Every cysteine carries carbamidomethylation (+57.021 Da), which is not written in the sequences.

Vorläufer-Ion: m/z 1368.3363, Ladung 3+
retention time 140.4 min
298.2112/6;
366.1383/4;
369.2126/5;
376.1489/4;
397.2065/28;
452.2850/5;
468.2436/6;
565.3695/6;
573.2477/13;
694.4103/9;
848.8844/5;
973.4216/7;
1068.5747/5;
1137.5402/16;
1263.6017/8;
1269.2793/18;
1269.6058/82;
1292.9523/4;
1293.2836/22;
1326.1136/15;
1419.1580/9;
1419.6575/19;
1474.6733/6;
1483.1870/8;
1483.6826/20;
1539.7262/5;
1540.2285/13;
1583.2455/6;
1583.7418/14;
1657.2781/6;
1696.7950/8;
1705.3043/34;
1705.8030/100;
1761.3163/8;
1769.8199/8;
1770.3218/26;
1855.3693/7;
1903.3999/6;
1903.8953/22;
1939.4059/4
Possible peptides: {"ILAPGIEPFSLQVSPQEMVQEIHQVLMDREDTCHR": "90%"}
Modifications: only the fixed ones; Elemental formula: C177H284N50O56S3; Calculated mass: 4102.0074 Da; Mass error: -5.0 ppm; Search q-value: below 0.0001; Residues whose order the peaks leave open: P4-G5, P8-F9, V13-S14, P15-I22, H23-D28, R29-D31, T32-R35
Matched peaks: 298.2112: b3, 397.2065: internal-PGIE, 452.2850: b5, 565.3695: b6, 573.2477: y4, 694.4103: b7, 848.8844: y13++, 973.4216: y7, 1269.2793: y32+++, 1292.9523: y33+++, 1326.1136: y21++, 1419.1580: y23++, 1419.6575: y23++ iso1, 1474.6733: y24-NH3++, 1483.1870: y24++, 1483.6826: y24++ iso1, 1539.7262: y25++, 1540.2285: y25++ iso1, 1583.2455: y26++, 1583.7418: y26++ iso1, 1705.3043: y28++, 1705.8030: y28++ iso1, 1761.3163: y29-NH3++, 1769.8199: y29++, 1770.3218: y29++ iso1, 1903.3999: y32++, 1903.8953: y32++ iso1

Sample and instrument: Organisms in this study: Homo sapiens and Mus musculus. Digestion of the proteins employed trypsin. The mass spectrometer used for acquisition was Q Exactive.